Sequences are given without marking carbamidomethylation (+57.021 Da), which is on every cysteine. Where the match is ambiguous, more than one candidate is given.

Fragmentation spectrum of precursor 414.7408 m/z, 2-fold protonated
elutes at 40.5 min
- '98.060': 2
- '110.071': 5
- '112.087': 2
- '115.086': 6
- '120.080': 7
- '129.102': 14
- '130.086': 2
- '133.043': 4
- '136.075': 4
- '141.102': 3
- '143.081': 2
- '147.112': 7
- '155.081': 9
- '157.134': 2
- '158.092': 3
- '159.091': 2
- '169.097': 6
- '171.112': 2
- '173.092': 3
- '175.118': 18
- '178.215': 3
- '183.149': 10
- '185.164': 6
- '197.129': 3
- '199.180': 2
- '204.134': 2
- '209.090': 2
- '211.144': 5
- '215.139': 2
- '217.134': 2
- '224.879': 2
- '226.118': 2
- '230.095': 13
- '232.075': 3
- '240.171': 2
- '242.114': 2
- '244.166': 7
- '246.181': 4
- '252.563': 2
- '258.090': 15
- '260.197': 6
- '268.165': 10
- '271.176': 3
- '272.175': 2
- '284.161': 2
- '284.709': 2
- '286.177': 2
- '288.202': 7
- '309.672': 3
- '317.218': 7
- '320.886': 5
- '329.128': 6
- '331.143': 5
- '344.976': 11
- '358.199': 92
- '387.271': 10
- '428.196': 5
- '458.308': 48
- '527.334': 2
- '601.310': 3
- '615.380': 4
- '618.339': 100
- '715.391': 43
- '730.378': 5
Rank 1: LPCAVLR (very high, 99%)
Modifications: only the fixed ones
Calculated monoisotopic mass: 827.4687 Da
Precursor error: -2.0 ppm
Share of listed intensity explained: 69%
Protein match: Protein THEM6 (THEM6, Q8WUY1)
Protein positions: 27-33
Protein's organism: Homo sapiens
Precursor neutral mass: 827.467 Da
Order not shown by the fragments: none
Assigned peaks:
- '98.060': 2 <none>
- '110.071': 5 <none>
- '112.087': 2 <imm R-NH3>
- '115.086': 6 <none>
- '120.080': 7 <none>
- '129.102': 14 <none>
- '130.086': 2 <none>
- '133.043': 4 <imm C(cam)>
- '136.075': 4 <none>
- '141.102': 3 <none>
- '143.081': 2 <none>
- '147.112': 7 <none>
- '155.081': 9 <none>
- '157.134': 2 <none>
- '158.092': 3 <y1-NH3>
- '159.091': 2 <none>
- '169.097': 6 <none>
- '171.112': 2 <internal-AV>
- '173.092': 3 <none>
- '175.118': 18 <y1>
- '178.215': 3 <none>
- '183.149': 10 <a2>
- '185.164': 6 <none>
- '197.129': 3 <none>
- '199.180': 2 <none>
- '204.134': 2 <none>
- '209.090': 2 <none>
- '211.144': 5 <b2>
- '215.139': 2 <none>
- '217.134': 2 <none>
- '224.879': 2 <none>
- '226.118': 2 <none>
- '230.095': 13 <internal-PC-CO>
- '232.075': 3 <internal-CA>
- '240.171': 2 <none>
- '242.114': 2 <none>
- '244.166': 7 <none>
- '246.181': 4 <none>
- '252.563': 2 <none>
- '258.090': 15 <internal-PC>
- '260.197': 6 <none>
- '268.165': 10 <none>
- '271.176': 3 <y2-NH3>
- '272.175': 2 <none>
- '284.161': 2 <none>
- '284.709': 2 <none>
- '286.177': 2 <none>
- '288.202': 7 <y2>
- '309.672': 3 <y5 2+>
- '317.218': 7 <none>
- '320.886': 5 <none>
- '329.128': 6 <internal-PCA>
- '331.143': 5 <internal-CAV>
- '344.976': 11 <none>
- '358.199': 92 <y6 2+>
- '387.271': 10 <y3>
- '428.196': 5 <internal-PCAV>
- '458.308': 48 <y4>
- '527.334': 2 <none>
- '601.310': 3 <y5-NH3>
- '615.380': 4 <none>
- '618.339': 100 <y5>
- '715.391': 43 <y6>
- '730.378': 5 <none>

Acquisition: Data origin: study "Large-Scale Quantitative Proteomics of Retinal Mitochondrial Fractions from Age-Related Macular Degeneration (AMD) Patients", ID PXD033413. Organism of origin: Homo sapiens. The sample: material: retinal pigment epithelium, organelle-enriched fraction; clinical group: no AMD (Minnesota Grading System stage 1). Enzymatic digestion was performed using trypsin. Measurements were performed with Orbitrap Fusion Lumos as the instrument.